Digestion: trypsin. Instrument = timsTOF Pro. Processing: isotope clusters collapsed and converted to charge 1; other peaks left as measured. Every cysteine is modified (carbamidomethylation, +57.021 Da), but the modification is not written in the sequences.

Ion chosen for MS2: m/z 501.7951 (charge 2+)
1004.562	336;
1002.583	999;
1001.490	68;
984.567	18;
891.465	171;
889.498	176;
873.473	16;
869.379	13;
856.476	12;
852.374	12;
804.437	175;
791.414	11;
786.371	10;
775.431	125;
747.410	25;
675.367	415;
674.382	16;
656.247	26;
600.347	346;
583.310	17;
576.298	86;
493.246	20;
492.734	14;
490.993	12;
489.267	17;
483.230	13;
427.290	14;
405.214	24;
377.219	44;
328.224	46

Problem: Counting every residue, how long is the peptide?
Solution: 9 residues.

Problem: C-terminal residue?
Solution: Lysine (K)

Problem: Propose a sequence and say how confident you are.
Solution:
- IK(hib)VSGLGDK - 90%

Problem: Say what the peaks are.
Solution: 328.224 is b(2), 427.290 is b(3), 489.267 is y(5), 576.298 is y(6), 675.367 is y(7), 856.476 is b(8), 889.498 is y(8), 1002.583 is precursor

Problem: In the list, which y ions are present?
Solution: y5, y6, y7 and y8.

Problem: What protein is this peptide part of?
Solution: Filamin-A (Flna, Q8BTM8), residues 974 to 982.